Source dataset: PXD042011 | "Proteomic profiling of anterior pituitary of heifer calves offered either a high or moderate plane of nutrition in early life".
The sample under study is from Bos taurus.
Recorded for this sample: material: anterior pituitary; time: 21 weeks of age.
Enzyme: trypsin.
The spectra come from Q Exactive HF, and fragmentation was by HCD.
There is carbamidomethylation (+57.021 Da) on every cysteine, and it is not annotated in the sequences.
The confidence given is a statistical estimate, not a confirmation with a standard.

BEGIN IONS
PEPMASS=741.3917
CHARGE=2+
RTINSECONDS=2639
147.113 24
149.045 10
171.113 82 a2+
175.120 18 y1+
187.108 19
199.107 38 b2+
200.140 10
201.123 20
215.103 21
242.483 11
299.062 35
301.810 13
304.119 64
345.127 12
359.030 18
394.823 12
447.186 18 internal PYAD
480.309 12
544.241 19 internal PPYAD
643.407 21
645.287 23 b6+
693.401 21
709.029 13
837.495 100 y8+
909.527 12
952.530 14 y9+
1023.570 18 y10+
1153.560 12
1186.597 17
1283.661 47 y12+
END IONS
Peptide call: TPPYADPGLQAPVR (confidence 90%)
Mods: none; Calculated mass: 1480.7674 Da; Mass error: +1.0 ppm; Backbone bonds with an ion: 5 of 13; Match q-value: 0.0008; Measured neutral mass: 1480.769 Da; Order taken from the database: T1-P2, P3-Y4, P7-V13